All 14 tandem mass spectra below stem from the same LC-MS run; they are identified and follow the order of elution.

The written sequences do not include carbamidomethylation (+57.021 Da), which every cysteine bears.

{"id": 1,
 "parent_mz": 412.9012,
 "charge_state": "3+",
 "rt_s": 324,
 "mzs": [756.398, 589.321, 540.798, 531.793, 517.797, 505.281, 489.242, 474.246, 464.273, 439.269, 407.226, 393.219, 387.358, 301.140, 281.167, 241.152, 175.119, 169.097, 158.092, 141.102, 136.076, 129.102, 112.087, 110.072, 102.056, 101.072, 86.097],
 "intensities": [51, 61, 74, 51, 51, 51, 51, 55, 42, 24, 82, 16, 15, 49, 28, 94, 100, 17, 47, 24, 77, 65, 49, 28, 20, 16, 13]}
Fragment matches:
y1: 175.12
y5: 489.24
y8: 756.40
y10^2+: 505.28
y11^2+: 540.80
b4^2+: 241.15
b11^2+: 531.79
y1-17: 158.09
b4-17: 464.27
b5-17^2+: 281.17
parent-17^3+: 407.23
internal-AP-28: 141.10
internal-AP: 169.10
Imm-E: 102.06
Imm-R-17: 112.09
Best match: RAPRPAVAGGER
Match probability: 90%
PTMs: none | Monoisotopic mass: 1235.6847 Da | Error: -2.4 ppm | Bonds covered: 5 of 11 | Order not shown by the fragments: P3-R4, P5-V7, A8-E11

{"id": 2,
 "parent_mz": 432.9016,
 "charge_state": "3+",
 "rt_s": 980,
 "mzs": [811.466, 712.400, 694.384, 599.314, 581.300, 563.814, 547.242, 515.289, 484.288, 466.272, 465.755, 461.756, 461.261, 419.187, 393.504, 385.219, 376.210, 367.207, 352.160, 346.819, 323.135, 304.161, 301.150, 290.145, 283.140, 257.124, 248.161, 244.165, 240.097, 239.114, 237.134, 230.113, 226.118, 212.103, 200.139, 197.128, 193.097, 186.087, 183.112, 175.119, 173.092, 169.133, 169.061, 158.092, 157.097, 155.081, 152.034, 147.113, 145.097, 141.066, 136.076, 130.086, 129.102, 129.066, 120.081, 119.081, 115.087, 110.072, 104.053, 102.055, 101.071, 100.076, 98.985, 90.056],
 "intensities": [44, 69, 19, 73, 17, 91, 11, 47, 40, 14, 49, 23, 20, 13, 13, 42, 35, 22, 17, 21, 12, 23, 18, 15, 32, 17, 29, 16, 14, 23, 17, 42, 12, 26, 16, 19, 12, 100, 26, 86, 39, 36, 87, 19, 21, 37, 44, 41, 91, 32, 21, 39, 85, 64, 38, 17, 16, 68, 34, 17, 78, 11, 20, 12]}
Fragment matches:
y1: 147.11
y2: 248.16
y3: 385.22
y4: 484.29
y5: 599.31
y6: 712.40
y7: 811.47
b2: 186.09
b3: 257.12
y1-18: 129.10
y1-17: 130.09
y3-18: 367.21
y4-18: 466.27
y5-18: 581.30
y6-18: 694.38
y8-18^2+: 461.26
y8-17^2+: 461.76
b2-17: 169.06
b3-18: 239.11
b3-17: 240.10
a2: 158.09
internal-QAT-18: 283.14
internal-QAT: 301.15
internal-DVH: 352.16
Imm-Q: 101.07
Imm-H: 110.07
Best match: GQATQVLDVHTK
Match probability: 99%
PTMs: none | Monoisotopic mass: 1295.6834 Da | Error: -0.3 ppm | Bonds covered: 9 of 11 | Order not shown by the fragments: G1-Q2, T4-Q5

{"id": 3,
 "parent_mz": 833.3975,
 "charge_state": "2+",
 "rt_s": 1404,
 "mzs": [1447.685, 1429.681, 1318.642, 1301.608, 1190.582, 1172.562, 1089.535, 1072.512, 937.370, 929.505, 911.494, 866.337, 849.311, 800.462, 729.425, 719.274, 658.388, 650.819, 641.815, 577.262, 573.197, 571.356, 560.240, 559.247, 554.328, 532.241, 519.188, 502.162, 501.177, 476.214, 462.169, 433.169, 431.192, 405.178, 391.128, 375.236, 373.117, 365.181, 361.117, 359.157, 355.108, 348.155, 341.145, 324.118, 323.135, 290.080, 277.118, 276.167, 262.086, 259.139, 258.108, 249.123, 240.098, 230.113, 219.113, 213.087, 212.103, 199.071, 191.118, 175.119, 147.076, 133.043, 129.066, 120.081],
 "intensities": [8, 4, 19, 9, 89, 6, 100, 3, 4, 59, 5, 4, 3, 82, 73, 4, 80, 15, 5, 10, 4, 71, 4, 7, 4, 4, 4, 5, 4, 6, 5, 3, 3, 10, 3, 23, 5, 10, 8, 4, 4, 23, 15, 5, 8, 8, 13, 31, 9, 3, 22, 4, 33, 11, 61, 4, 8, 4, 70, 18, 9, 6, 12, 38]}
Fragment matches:
y1: 175.12
y2: 276.17
y3: 375.24
y5: 571.36
y6: 658.39
y7: 729.43
y8: 800.46
y9: 929.51
y10: 1089.54
y11: 1190.58
y12: 1318.64
y13: 1447.69
b2: 219.11
b3: 348.16
b4: 476.21
b5: 577.26
b7: 866.34
b8: 937.37
y2-17: 259.14
y5-17: 554.33
y9-18: 911.49
y10-17: 1072.51
y11-18: 1172.56
y12-17: 1301.61
y12-18^2+: 650.82
y13-18: 1429.68
b5-18: 559.25
b5-17: 560.24
b7-17: 849.31
a2: 191.12
internal-QT-18: 212.10
internal-QT: 230.11
internal-EQ-18: 240.10
internal-FE-28: 249.12
internal-EQ: 258.11
internal-TC: 262.09
internal-FE: 277.12
internal-CE: 290.08
internal-EQT-18: 341.15
internal-EQT: 359.16
internal-CEA: 361.12
internal-TCE-18: 373.12
internal-TCE: 391.13
internal-FEQ: 405.18
internal-TCEA: 462.17
internal-EQTC: 519.19
Imm-F: 120.08
Imm-C(cam): 133.04
Best match: AFEQTCEAASPVVTR
Match probability: 99%
PTMs: only the fixed ones | Monoisotopic mass: 1664.7828 Da | Error: -1.4 ppm | Bonds covered: 12 of 14 | Order not shown by the fragments: A1-F2, P11-V12

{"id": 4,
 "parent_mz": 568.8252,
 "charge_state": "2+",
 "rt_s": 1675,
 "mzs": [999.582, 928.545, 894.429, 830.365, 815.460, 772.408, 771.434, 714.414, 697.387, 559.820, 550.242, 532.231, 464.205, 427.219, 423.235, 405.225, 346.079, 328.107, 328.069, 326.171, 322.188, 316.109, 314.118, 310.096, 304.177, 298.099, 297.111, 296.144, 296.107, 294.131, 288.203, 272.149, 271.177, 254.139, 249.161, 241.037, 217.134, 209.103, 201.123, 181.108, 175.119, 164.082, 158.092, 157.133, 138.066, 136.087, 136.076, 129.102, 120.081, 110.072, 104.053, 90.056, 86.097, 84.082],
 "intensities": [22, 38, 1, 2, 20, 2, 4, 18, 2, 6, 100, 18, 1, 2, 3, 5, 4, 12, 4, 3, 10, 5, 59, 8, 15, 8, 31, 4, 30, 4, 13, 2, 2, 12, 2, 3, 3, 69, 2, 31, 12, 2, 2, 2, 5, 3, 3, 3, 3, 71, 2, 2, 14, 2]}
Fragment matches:
y1: 175.12
y2: 288.20
y6: 714.41
y7: 815.46
y8: 928.55
y9: 999.58
b2: 209.10
b3: 322.19
b4: 423.24
y1-17: 158.09
y2-17: 271.18
y6-17: 697.39
b3-18: 304.18
b4-18: 405.23
a2: 181.11
parent-18^2+: 559.82
internal-SL: 201.12
internal-PSLE: 427.22
Imm-L/I: 86.10
Imm-H: 110.07
Best match: HAITPSLELR
Match probability: 99%
PTMs: none | Monoisotopic mass: 1135.6350 Da | Error: +0.8 ppm | Bonds covered: 6 of 9 | Order not shown by the fragments: P5-E8

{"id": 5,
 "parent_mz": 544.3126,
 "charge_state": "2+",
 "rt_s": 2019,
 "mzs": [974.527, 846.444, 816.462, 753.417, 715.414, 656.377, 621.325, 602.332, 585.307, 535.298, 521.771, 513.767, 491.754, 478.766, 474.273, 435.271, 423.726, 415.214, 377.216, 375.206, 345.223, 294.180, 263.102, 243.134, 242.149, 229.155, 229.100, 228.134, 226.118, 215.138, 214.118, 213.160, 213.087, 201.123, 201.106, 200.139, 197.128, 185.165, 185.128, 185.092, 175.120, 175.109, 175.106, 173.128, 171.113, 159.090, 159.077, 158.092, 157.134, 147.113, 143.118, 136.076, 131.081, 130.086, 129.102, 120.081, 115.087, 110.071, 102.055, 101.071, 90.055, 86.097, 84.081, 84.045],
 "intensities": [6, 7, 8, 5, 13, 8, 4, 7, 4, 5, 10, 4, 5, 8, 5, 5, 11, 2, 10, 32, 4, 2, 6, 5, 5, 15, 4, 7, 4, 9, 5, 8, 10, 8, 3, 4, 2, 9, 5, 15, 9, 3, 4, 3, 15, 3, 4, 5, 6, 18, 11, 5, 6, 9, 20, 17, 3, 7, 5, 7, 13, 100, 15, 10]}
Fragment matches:
y1: 147.11
y3: 375.21
y4: 474.27
y5: 602.33
y6: 715.41
y7: 816.46
y9: 974.53
b2: 171.11
y1-18: 129.10
y1-17: 130.09
y5-17: 585.31
y9-18^2+: 478.77
a2: 143.12
internal-GT-28: 131.08
internal-GT: 159.08
internal-VP: 197.13
internal-QV-28: 200.14
internal-PM-28: 201.11
internal-TL: 215.14
internal-QV: 228.13
internal-PM: 229.10
internal-LQ: 242.15
Imm-Q-17: 84.05
Imm-K-17: 84.08
Imm-L/I: 86.10
Imm-Q: 101.07
Best match: LGTTLQVPMK
Match probability: 99%
PTMs: none | Monoisotopic mass: 1086.6107 Da | Error: -0.1 ppm | Bonds covered: 8 of 9 | Order not shown by the fragments: P8-M9

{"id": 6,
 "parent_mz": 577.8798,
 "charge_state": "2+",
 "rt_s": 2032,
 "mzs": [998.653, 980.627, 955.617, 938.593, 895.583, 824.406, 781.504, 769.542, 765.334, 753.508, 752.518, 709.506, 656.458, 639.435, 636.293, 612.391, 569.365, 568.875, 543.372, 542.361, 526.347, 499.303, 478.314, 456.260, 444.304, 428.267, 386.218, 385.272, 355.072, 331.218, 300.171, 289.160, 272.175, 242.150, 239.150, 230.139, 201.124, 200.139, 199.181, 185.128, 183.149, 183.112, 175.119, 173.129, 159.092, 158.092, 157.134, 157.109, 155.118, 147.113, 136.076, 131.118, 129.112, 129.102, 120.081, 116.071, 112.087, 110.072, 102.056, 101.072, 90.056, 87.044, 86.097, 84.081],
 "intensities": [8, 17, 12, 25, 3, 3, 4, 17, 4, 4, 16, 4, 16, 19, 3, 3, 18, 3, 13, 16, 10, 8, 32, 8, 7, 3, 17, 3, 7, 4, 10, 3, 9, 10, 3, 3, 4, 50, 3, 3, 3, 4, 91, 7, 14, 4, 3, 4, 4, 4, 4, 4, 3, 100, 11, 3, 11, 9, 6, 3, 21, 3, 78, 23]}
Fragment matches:
y1: 175.12
y2: 331.22
y3: 444.30
y4: 543.37
y5: 656.46
y6: 769.54
y6^2+: 385.27
y7: 955.62
y7^2+: 478.31
y8^2+: 542.36
b2: 200.14
b3: 386.22
b4: 499.30
b5: 612.39
b8: 980.63
y1-18: 157.11
y1-17: 158.09
y4-17: 526.35
y5-17: 639.44
y6-17: 752.52
y7-17: 938.59
b2-17: 183.11
parent-18^2+: 568.88
parent-17^2+: 569.37
internal-WL-28: 272.18
internal-WL: 300.17
internal-KWL: 428.27
Imm-K-17: 84.08
Imm-L/I: 86.10
Imm-R-17: 112.09
Imm-R: 129.11
Imm-W: 159.09
Best match: AKWLIVLRR
Match probability: 99%
PTMs: none | Monoisotopic mass: 1153.7448 Da | Error: +0.2 ppm | Bonds covered: 8 of 8 | Order not shown by the fragments: none

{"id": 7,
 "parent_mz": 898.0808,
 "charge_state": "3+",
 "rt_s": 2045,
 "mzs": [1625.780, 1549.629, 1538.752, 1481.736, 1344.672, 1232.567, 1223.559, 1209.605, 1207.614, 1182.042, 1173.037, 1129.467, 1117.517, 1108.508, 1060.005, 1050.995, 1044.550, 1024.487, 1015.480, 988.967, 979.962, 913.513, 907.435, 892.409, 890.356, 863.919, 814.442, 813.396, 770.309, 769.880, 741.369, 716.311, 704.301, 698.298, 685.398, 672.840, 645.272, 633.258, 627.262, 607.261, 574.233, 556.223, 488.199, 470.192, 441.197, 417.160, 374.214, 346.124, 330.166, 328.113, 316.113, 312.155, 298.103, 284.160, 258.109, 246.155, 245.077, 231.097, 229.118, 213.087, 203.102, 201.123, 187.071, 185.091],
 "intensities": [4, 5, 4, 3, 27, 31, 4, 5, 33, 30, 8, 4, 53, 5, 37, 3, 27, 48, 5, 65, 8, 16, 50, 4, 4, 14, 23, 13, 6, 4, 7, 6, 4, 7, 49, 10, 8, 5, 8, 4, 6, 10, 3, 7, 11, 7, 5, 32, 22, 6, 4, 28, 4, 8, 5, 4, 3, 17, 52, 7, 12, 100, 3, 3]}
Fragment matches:
y2: 246.16
y3: 374.21
y6: 685.40
y7: 814.44
y8: 913.51
y9: 1044.55
y10: 1207.61
y11: 1344.67
y11^2+: 672.84
y12: 1481.74
y12^2+: 741.37
y13: 1538.75
y13^2+: 769.88
y14: 1625.78
y14^2+: 813.40
y15^2+: 863.92
y16^2+: 907.44
y17^2+: 988.97
y18^2+: 1024.49
y19^2+: 1060.01
y20^2+: 1117.52
y21^2+: 1182.04
y22^2+: 1232.57
b2: 229.12
b3: 330.17
b5: 574.23
b6: 645.27
b7: 716.31
y17-18^2+: 979.96
y18-18^2+: 1015.48
y19-18^2+: 1051.00
y20-18^2+: 1108.51
y21-18^2+: 1173.04
y22-18^2+: 1223.56
b3-18: 312.16
b4-18: 441.20
b5-18: 556.22
b6-18: 627.26
b7-18: 698.30
a2: 201.12
parent-17^3+: 892.41
internal-DA: 187.07
internal-TE-28: 203.10
internal-TE-18: 213.09
internal-TE: 231.10
internal-ED: 245.08
internal-DAA: 258.11
internal-EDA-18: 298.10
internal-EDA: 316.11
internal-TED-18: 328.11
internal-TED: 346.12
internal-TEDA: 417.16
Best match: DLTEDAAYSTSGHHYMVEPTLQAR
Match probability: 99%
PTMs: none | Monoisotopic mass: 2691.2235 Da | Error: -1.1 ppm | Bonds covered: 19 of 23 | Order not shown by the fragments: D1-L2, P19-L21, A23-R24

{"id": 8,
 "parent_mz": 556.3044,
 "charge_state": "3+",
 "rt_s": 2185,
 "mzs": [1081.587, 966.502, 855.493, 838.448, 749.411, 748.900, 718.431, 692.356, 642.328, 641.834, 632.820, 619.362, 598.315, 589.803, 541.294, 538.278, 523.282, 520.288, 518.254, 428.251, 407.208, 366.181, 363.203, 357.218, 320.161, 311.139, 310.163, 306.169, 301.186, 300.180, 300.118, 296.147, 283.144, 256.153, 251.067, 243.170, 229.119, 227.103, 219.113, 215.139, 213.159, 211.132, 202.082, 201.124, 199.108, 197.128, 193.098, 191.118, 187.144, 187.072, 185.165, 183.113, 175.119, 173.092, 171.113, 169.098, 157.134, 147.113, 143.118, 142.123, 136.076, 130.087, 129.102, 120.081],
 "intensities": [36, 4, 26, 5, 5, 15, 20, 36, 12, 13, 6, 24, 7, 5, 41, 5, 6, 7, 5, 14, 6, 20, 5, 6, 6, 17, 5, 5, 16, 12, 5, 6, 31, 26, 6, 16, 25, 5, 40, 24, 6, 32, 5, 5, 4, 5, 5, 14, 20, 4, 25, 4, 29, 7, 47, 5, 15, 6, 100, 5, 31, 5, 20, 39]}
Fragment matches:
y1: 175.12
y3: 407.21
y4: 520.29
y5: 619.36
y6: 718.43
y7: 855.49
y7^2+: 428.25
y9: 1081.59
y9^2+: 541.29
y10^2+: 598.32
y11^2+: 641.83
y12^2+: 692.36
y13^2+: 748.90
b2: 171.11
y10-17^2+: 589.80
a2: 143.12
internal-VI-28: 185.17
internal-IT-28: 187.14
internal-IT-18: 197.13
internal-PE-28: 199.11
internal-SN: 202.08
internal-VI: 213.16
internal-IT: 215.14
internal-PE: 227.10
internal-EHV: 366.18
Best match: AVITSNPEHVVLTMR
Match probability: 99%
PTMs: none | Monoisotopic mass: 1665.8872 Da | Error: +2.5 ppm | Bonds covered: 11 of 14 | Order not shown by the fragments: A1-V2, P7-E8, T13-M14

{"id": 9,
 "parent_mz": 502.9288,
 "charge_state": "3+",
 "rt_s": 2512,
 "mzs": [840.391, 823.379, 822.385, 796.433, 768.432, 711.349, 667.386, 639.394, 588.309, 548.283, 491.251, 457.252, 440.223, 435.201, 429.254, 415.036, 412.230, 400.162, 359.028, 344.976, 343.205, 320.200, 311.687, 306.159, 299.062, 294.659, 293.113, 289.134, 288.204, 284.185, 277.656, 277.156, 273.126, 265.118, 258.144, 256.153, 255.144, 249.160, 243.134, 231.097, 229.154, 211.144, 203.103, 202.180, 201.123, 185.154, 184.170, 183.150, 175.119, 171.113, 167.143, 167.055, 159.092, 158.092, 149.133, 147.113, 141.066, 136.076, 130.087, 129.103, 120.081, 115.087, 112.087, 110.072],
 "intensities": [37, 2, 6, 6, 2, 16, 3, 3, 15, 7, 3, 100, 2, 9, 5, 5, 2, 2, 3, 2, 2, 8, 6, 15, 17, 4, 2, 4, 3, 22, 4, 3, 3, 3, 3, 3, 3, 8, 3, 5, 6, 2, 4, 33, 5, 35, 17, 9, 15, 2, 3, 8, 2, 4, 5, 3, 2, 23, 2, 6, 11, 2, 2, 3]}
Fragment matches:
y1: 175.12
y2: 306.16
y3: 435.20
y4: 548.28
y5: 711.35
y6: 840.39
b3: 343.21
b4: 457.25
b5^2+: 277.66
b6: 667.39
b7: 796.43
y1-17: 158.09
y2-17: 289.13
y6-18: 822.39
b2-17^2+: 120.08
b4-17: 440.22
a4: 429.25
a6: 639.39
a7: 768.43
internal-PI-28: 183.15
internal-PI: 211.14
internal-IE: 243.13
internal-YI-28: 249.16
internal-EY-28: 265.12
internal-YI: 277.16
internal-EY: 293.11
Imm-R-17: 112.09
Imm-Y: 136.08
Best match: RVSNPIEYIEMR
Match probability: 99%
PTMs: none | Monoisotopic mass: 1505.7660 Da | Error: -1.0 ppm | Bonds covered: 9 of 11 | Order not shown by the fragments: R1-S3

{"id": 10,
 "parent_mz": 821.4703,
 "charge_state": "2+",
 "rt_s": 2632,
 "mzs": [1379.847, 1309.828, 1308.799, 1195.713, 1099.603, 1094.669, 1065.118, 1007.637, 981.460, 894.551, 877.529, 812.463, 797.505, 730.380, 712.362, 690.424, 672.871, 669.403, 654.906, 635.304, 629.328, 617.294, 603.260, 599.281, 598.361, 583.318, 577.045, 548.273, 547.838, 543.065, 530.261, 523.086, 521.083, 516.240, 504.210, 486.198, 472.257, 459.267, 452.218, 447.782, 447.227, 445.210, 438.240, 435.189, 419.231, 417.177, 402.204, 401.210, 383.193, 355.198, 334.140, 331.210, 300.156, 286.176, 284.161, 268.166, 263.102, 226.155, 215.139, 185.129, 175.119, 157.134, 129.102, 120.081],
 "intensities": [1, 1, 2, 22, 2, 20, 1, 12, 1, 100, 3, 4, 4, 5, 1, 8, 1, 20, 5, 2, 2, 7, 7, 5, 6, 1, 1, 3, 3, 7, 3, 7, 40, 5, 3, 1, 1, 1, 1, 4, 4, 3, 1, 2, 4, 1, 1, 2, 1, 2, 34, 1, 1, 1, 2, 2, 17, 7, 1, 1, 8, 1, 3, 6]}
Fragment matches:
y1: 175.12
y3: 331.21
y4: 459.27
y6: 669.40
y7: 797.51
y8: 894.55
y8^2+: 447.78
y9: 1007.64
y10: 1094.67
y10^2+: 547.84
y11: 1195.71
y11^2+: 598.36
y12: 1308.80
y12^2+: 654.91
y13: 1379.85
y13^2+: 690.42
b2: 263.10
b3: 334.14
b4: 447.23
b5: 548.27
b6: 635.30
y8-17: 877.53
b5-18: 530.26
b6-18: 617.29
b7-18: 730.38
a4: 419.23
parent-18^2+: 812.46
internal-AL-28: 157.13
internal-AL: 185.13
internal-LT: 215.14
internal-PK: 226.16
internal-ALT-18: 268.17
internal-ALT: 286.18
internal-DAL: 300.16
Imm-F: 120.08
Best match: FDALTSLPKPIQGVR
Match probability: 99%
PTMs: none | Monoisotopic mass: 1640.9250 Da | Error: +0.6 ppm | Bonds covered: 11 of 14 | Order not shown by the fragments: F1-D2, P10-I11, G13-V14

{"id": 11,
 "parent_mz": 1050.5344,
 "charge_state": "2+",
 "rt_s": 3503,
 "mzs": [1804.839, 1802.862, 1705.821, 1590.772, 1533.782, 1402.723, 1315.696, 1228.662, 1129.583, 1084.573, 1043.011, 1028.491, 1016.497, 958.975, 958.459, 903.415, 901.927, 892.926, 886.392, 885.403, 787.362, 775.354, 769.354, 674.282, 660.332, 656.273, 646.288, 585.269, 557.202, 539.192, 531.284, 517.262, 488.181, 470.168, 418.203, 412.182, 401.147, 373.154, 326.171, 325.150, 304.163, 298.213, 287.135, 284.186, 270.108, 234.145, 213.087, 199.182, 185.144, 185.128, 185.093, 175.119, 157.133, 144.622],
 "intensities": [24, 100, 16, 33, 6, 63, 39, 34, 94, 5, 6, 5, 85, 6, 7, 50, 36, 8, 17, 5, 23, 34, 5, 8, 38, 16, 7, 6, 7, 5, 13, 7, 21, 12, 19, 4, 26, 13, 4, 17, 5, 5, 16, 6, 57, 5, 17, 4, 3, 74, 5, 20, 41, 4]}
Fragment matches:
y1: 175.12
y2: 304.16
y3: 418.20
y4: 531.28
y5: 660.33
y6: 775.35
y7: 903.42
y8: 1016.50
y9: 1129.58
y10: 1228.66
y11: 1315.70
y12: 1402.72
y13: 1533.78
y14: 1590.77
y15: 1705.82
y16: 1802.86
y16^2+: 901.93
y17^2+: 958.46
b2: 185.13
b3: 298.21
b11: 1084.57
y2-17: 287.14
y7-18: 885.40
y7-17: 886.39
y16-18^2+: 892.93
a2: 157.13
internal-PD-28: 185.09
internal-PD: 213.09
internal-PDG: 270.11
internal-IPD: 326.17
internal-PDGM: 401.15
internal-PDGMS: 488.18
Best match: ALIPDGMSSVLLQDEINER
Match probability: 99%
PTMs: none | Monoisotopic mass: 2099.0569 Da | Error: -1.2 ppm | Bonds covered: 17 of 18 | Order not shown by the fragments: A1-L2

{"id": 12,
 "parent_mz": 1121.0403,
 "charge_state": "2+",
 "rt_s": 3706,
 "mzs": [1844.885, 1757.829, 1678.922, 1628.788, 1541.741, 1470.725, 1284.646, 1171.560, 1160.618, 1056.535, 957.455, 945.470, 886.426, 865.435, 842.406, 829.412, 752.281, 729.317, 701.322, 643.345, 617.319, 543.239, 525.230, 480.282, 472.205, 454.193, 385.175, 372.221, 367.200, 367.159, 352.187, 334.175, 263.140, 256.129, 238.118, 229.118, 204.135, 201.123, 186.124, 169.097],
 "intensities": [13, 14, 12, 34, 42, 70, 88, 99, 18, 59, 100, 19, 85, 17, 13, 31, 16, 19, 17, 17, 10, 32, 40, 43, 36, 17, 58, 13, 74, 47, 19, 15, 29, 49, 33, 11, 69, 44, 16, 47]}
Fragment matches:
y2: 204.14
y3: 367.20
y4: 480.28
y5: 643.35
y7: 829.41
y8: 886.43
y9: 957.46
y10: 1056.54
y11: 1171.56
y12: 1284.65
y13: 1470.73
y14: 1541.74
y15: 1628.79
y16: 1757.83
y17: 1844.89
b2: 229.12
y2-18: 186.12
a2: 201.12
internal-PA: 169.10
internal-PAS-18: 238.12
internal-PAS: 256.13
internal-LYG: 334.18
internal-PASES: 472.21
internal-PASESA: 543.24
Best match: DIPASESAWLDVAGGEYLYGK
Match probability: 99%
PTMs: none | Monoisotopic mass: 2240.0637 Da | Error: +1.0 ppm | Bonds covered: 16 of 20 | Order not shown by the fragments: D1-I2, P3-A4, G15-E16, G20-K21

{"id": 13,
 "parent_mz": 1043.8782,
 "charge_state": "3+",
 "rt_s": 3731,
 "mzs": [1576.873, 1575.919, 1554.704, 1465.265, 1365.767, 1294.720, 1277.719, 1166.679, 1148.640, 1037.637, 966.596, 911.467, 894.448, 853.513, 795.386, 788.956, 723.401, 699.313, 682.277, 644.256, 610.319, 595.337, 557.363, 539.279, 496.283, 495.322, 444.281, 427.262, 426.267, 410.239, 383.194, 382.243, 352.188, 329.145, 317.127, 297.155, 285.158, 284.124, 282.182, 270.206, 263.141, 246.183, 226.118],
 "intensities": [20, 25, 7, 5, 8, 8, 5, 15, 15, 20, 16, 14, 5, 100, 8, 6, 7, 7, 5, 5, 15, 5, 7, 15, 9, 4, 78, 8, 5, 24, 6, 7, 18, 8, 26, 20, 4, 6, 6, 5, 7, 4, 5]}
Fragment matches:
y2: 246.18
y4: 444.28
y5: 557.36
y8: 853.51
y8^2+: 427.26
y9: 966.60
y10: 1037.64
y11: 1166.68
y12: 1294.72
y13: 1365.77
y15: 1575.92
b3: 317.13
b7: 699.31
b9: 911.47
b16: 1554.70
y4-18: 426.27
y12-17: 1277.72
b7-17: 682.28
b9-17: 894.45
internal-PQ: 226.12
internal-APL: 282.18
internal-PDA: 284.12
internal-PQA: 297.16
internal-AQE: 329.15
internal-PDAV: 383.19
internal-PLAQ: 410.24
internal-PLAQE: 539.28
internal-PLAQEA: 610.32
Best match: NAMPDAVLVAEEEGGAPLAQEALPQALPTVK
Match probability: 90%
PTMs: none | Monoisotopic mass: 3128.6064 Da | Error: +2.0 ppm | Bonds covered: 13 of 30 | Order not shown by the fragments: N1-M3, P4-V7, L8-V9, A10-A16, P17-L18, P24-A26, P28-T29, V30-K31

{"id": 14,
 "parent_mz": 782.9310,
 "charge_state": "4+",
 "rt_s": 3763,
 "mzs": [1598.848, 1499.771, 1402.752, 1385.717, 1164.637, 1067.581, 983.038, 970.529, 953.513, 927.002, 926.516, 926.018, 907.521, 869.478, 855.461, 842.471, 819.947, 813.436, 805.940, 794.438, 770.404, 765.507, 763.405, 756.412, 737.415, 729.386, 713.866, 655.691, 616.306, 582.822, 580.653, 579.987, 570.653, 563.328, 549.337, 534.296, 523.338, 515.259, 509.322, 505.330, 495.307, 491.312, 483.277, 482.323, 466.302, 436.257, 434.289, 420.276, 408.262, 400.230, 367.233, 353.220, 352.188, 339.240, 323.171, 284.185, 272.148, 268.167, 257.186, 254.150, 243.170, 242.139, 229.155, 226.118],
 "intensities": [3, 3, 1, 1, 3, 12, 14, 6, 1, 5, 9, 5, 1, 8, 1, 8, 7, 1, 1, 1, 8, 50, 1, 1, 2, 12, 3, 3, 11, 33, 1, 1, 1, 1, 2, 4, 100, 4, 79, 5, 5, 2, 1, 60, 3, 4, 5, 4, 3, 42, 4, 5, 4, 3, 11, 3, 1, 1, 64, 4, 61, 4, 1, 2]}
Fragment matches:
y4: 400.23
y5: 515.26
y6: 616.31
y7: 729.39
y8: 842.47
y9: 970.53
y10: 1067.58
y10^2+: 534.30
y11: 1164.64
y11^2+: 582.82
b3: 268.17
b4: 367.23
b5: 466.30
b8: 737.42
b10: 907.52
b15: 1402.75
b16^2+: 770.40
b17^2+: 819.95
b18^2+: 869.48
b18^3+: 579.99
b19^2+: 926.02
b20^2+: 983.04
b20^3+: 655.69
y9-17: 953.51
y16-17^2+: 855.46
a4: 339.24
internal-PAG: 226.12
internal-PGV: 254.15
internal-PPQ: 323.17
internal-PGVV: 353.22
internal-PPQL: 436.26
internal-PPQLL: 549.34
b19^2+ M+1: 926.52
Best match: IPGVVGVDAVMGGHLHVVLNPPQLLTDPAGR
Match probability: 99%
PTMs: none | Monoisotopic mass: 3127.6965 Da | Error: -0.5 ppm | Bonds covered: 18 of 30 | Order not shown by the fragments: I1-G3, G6-D8, A9-V10, M11-L15, P28-R31

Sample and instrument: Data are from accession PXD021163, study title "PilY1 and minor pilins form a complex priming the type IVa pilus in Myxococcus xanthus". Species of origin: Myxococcus xanthus DK 1622. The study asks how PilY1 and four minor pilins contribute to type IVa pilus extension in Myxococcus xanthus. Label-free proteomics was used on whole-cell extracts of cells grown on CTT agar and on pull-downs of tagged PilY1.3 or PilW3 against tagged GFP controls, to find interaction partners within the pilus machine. Conditions of this sample: strain: DK1622 derivative. Proteolysis was carried out with trypsin. Mass spectrometer: Q Exactive.